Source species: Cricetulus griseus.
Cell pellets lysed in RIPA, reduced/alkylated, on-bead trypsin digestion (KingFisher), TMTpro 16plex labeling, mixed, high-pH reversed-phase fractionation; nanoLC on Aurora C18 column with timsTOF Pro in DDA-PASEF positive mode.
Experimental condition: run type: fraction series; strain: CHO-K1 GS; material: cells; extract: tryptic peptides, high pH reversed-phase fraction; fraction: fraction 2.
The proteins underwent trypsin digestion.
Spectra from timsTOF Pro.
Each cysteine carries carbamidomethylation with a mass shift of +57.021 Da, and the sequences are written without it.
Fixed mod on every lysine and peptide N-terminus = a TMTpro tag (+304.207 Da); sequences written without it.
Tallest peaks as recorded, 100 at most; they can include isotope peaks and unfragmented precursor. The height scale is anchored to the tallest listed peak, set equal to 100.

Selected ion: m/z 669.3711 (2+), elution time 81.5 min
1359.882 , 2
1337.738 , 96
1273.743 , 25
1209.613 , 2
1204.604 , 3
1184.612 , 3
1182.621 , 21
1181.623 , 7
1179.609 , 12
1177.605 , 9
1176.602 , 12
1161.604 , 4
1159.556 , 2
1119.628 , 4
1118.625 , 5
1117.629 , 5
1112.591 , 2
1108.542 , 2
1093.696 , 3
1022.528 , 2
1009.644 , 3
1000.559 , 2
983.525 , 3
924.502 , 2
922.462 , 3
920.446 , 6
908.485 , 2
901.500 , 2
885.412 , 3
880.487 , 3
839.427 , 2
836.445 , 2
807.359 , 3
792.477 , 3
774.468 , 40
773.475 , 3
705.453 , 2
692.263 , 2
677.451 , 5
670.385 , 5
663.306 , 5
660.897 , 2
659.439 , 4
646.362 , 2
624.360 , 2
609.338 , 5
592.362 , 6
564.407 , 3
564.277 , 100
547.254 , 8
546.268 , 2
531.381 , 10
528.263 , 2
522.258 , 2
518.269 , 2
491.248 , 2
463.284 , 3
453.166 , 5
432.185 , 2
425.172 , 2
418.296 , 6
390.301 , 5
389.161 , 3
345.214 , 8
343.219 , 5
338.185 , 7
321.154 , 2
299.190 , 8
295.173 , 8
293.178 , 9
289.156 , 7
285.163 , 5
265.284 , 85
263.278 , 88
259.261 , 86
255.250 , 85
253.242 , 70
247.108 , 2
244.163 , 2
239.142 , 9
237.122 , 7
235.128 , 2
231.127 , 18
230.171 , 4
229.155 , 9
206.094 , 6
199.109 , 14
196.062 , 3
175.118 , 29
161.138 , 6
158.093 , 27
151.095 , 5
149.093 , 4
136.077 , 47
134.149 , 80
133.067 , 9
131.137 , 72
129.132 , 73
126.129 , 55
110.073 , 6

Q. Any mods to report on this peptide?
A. Modifications to report: none.

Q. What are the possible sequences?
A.
1. IIQDPEYR, 99%

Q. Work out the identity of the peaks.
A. 564.277 -> y4; 1337.738 -> p; 134.149 -> reporter; 129.132 -> reporter; 131.137 -> reporter; 126.129 -> reporter; 136.077 -> Y immonium; 774.468 -> b4; 175.118 -> y1; 158.093 -> y1-NH3; 531.381 -> b2; 547.254 -> y4-NH3; 338.185 -> y2; 920.446 -> y7; 418.296 -> b1; 390.301 -> a1; 659.439 -> b3; 983.525 -> b6-NH3; 807.359 -> y6; 321.154 -> y2-NH3; 1000.559 -> b6; 546.268 -> y4-H2O